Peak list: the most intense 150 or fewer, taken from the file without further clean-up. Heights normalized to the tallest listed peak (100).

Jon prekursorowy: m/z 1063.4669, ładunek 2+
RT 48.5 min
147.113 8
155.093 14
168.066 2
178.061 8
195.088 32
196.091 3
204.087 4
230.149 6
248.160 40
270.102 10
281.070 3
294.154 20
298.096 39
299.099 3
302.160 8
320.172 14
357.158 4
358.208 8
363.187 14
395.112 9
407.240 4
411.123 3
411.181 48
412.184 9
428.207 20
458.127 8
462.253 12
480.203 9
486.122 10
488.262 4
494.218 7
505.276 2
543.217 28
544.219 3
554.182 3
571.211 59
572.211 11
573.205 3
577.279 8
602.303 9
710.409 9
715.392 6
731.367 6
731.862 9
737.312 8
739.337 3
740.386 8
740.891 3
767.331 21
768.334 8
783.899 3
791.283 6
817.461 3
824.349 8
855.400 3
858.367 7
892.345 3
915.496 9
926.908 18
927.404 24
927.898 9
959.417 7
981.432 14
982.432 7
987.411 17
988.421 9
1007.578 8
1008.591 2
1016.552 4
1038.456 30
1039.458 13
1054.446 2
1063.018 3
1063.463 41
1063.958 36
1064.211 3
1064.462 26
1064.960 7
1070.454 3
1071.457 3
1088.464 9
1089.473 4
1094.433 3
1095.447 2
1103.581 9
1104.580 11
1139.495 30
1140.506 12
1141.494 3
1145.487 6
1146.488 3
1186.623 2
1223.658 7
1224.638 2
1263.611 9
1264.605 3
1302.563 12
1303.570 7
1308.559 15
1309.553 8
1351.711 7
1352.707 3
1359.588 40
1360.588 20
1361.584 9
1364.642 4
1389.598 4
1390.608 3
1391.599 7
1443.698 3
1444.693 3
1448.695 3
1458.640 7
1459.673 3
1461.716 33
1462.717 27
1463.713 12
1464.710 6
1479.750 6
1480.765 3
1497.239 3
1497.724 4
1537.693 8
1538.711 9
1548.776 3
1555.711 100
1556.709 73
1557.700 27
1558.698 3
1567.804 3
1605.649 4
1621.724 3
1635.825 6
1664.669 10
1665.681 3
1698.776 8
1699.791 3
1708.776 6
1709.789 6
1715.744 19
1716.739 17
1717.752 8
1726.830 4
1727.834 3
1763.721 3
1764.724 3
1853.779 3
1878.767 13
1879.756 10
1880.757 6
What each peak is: -
Candidates, best first: none found
Neutral mass: 2124.919 Da

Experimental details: Sample from Homo sapiens. The sample: material: depleted plasma; treatment: adalimumab; clinical group: axial spondyloarthritis, non-responder. The enzyme used for digestion was trypsin. Run on Q Exactive HF.